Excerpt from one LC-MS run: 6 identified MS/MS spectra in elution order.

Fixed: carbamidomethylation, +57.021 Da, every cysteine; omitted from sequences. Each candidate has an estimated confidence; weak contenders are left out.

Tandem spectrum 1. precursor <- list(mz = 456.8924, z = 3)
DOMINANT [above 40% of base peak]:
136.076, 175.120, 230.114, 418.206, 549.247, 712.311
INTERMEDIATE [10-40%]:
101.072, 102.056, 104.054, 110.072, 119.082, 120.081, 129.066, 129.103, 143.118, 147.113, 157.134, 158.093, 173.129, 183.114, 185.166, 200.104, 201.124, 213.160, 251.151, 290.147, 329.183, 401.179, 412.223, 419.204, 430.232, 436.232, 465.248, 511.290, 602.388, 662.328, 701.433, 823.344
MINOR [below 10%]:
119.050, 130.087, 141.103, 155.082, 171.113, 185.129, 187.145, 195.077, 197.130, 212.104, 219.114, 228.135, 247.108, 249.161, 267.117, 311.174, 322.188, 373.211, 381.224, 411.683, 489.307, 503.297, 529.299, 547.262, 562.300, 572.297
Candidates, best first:
#1 TQVTVQYMQDR: secure
Calculated monoisotopic mass: 1367.6503 Da | Precursor error: +3.7 ppm
Peak labels:
ion	m/z
immonium Q	101.072
immonium M	104.054
immonium Y	136.076
y1-NH3	158.093
VT-CO internal	173.129
y1	175.120
VT-H2O internal	183.114
VT internal	201.124
b2-H2O	212.104
QV internal	228.135
b2	230.114
y2	290.147
b3-H2O	311.174
b3	329.183
y3-NH3	401.179
y6-H2O 2+	411.683
b4-H2O	412.223
y3	418.206
b4	430.232
b5-H2O	511.290
b5	529.299
y4	549.247
y5	712.311
y6-NH3	823.344

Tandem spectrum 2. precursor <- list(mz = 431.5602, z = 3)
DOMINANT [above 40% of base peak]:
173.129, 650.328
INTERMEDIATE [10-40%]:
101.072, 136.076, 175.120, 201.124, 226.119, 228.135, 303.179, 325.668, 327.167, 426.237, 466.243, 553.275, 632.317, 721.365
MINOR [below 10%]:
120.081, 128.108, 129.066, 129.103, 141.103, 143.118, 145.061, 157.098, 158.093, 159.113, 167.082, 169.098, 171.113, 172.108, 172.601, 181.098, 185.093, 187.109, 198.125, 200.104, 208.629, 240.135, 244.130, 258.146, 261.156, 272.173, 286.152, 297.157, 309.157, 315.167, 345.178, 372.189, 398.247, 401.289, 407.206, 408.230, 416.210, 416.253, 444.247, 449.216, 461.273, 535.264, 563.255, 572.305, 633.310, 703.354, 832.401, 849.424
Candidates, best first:
#1 SLGSVQAPSYGAR: secure
Calculated monoisotopic mass: 1291.6521 Da | Precursor error: +5.2 ppm
Peak labels:
ion	m/z
immonium Q	101.072
GA internal	129.066
immonium Y	136.076
AP-CO internal	141.103
LG-CO internal	143.118
GS internal	145.061
PS-CO internal	157.098
y1-NH3	158.093
SV-CO internal	159.113
PS-H2O internal	167.082
AP internal	169.098
LG internal	171.113
QA-CO internal	172.108
a2	173.129
y1	175.120
PS internal	185.093
SV internal	187.109
QA internal	200.104
b2	201.124
GSV-H2O internal	226.119
VQ internal	228.135
b3-H2O	240.135
GSV internal	244.130
b3	258.146
y3-NH3	286.152
QAP internal	297.157
y3	303.179
SVQ internal	315.167
y6 2+	325.668
b4-H2O	327.167
b4	345.178
GSVQ internal	372.189
y8-H2O 2+	416.210
a5	416.253
b5-H2O	426.237
b5	444.247
y4-NH3	449.216
y4	466.243
y5-H2O	535.264
y5	553.275
b6	572.305
y6-H2O	632.317
y6	650.328
y7-H2O	703.354
y7	721.365
y8-NH3	832.401
y8	849.424

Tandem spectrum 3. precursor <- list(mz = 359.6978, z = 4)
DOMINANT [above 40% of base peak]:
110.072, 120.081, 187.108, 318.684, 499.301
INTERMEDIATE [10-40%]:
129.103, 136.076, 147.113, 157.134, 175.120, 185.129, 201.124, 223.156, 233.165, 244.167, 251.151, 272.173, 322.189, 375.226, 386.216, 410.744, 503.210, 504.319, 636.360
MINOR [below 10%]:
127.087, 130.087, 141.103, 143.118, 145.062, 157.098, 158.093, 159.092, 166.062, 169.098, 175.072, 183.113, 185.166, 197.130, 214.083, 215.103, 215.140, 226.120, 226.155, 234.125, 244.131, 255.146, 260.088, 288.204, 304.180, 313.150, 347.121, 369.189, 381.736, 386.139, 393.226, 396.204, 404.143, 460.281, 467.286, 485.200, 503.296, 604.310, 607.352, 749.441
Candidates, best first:
#1 VGSSGDIALHINPR: secure
Calculated monoisotopic mass: 1434.7579 Da | Precursor error: +2.9 ppm
Peak labels:
ion	m/z
immonium H	110.072
a2	129.103
GS internal	145.062
b2	157.098
IA-CO internal	157.134
y1-NH3	158.093
SS internal	175.072
y1	175.120
IA internal	185.129
LH-CO internal	223.156
b3-H2O	226.120
b3	244.131
LH internal	251.151
y2-NH3	255.146
SGD internal	260.088
y2	272.173
b4-H2O	313.150
y5 2+	318.684
ALH internal	322.189
SSGD internal	347.121
y3-NH3	369.189
y6 2+	375.226
y3	386.216
y7 2+	410.744
y8 2+	467.286
b6-H2O	485.200
y4	499.301
b6	503.210
y5	636.360
y6	749.441

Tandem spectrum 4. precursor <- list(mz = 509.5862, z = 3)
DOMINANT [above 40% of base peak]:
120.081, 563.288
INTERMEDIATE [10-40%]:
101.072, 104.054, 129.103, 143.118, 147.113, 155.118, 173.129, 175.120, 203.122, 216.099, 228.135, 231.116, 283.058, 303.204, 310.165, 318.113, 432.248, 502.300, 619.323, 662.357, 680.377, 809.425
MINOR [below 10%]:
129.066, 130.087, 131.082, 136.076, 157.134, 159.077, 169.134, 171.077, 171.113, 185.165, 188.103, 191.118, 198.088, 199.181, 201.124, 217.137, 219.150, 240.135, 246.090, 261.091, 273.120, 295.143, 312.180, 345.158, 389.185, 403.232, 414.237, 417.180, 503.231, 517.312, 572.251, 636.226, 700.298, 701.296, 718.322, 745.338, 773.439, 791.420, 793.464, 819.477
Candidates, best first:
#1 VMNTGSQFVMEGVK: secure
Calculated monoisotopic mass: 1525.7269 Da | Precursor error: +6.5 ppm
Peak labels:
ion	m/z
immonium Q	101.072
immonium M	104.054
immonium F	120.081
y1-H2O	129.103
y1-NH3	130.087
TG-CO internal	131.082
y1	147.113
TG internal	159.077
NT-CO internal	188.103
NT-H2O internal	198.088
a2	203.122
NT internal	216.099
b2	231.116
MN internal	246.090
ME internal	261.091
NTG internal	273.120
y3	303.204
MEG internal	318.113
b3	345.158
y4-H2O	414.237
VMEG internal	417.180
y4	432.248
b5	503.231
y5	563.288
b6-H2O	572.251
y6	662.357
b7-NH3	701.296
b7	718.322
y7-H2O	791.420
y7	809.425

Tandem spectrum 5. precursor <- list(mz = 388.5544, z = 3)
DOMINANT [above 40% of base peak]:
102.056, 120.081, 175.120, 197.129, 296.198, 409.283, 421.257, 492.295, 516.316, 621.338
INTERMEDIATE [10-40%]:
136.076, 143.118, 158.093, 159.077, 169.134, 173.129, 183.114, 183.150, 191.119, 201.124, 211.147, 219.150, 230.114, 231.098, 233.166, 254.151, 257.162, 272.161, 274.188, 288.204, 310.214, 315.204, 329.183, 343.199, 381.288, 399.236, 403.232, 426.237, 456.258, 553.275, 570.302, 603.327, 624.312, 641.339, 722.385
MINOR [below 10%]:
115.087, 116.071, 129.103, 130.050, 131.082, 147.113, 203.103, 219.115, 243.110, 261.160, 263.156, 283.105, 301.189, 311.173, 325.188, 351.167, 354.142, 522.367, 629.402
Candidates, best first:
#1 LSAAVTEAFVR: secure
Calculated monoisotopic mass: 1162.6346 Da | Precursor error: +5.8 ppm
Peak labels:
ion	m/z
immonium E	102.056
immonium F	120.081
SA-CO internal	131.082
y1-NH3	158.093
SA internal	159.077
a2	173.129
y1	175.120
b2-H2O	183.114
AF-CO internal	191.119
b2	201.124
TE-CO internal	203.103
AF internal	219.115
SAA internal	230.114
TE internal	231.098
b3-H2O	254.151
y2-NH3	257.162
b3	272.161
y2	274.188
y5 2+	311.173
a4	315.204
b4-H2O	325.188
SAAV internal	329.183
b4	343.199
y3	421.257
y4	492.295
y5-H2O	603.327
y5	621.338
y6	722.385

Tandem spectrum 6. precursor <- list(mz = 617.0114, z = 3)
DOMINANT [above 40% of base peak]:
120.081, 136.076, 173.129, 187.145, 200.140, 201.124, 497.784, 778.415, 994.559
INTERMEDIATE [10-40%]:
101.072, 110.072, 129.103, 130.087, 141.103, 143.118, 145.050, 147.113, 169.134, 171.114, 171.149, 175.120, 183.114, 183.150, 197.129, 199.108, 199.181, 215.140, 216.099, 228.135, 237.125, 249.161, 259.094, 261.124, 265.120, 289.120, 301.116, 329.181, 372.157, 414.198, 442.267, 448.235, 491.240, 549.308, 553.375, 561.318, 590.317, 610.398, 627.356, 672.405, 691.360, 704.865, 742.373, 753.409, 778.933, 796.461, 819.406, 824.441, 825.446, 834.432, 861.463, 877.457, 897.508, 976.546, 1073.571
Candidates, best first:
#1 TLNIN(+0.98)GQIPTGEGPPLVK: probable
#2 TLNINGQ(+0.98)IPTGEGPPLVK: outside chance
Calculated monoisotopic mass: 1847.9993 Da | Precursor error: +7.1 ppm
Peak labels (first sequence):
ion	m/z
immonium Q	101.072
y1-H2O	129.103
y1-NH3	130.087
y1	147.113
a2	187.145
b2-H2O	197.129
b2	215.140
N(+0.98)GQ internal	301.116
b3	329.181
IN(+0.98)GQ internal	414.198
b4	442.267
y10 2+	497.784
y5	553.375
y6	610.398
b7	742.373
y8	796.461
y9	897.508
y10-H2O	976.546
y10	994.559

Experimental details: In terms of species, the sample is from Homo sapiens. Experimental condition: material: colorectal tissue, microdissected cells (FFPE); clinical group: cancer. Cleaved with trypsin. Fragmentation used: HCD.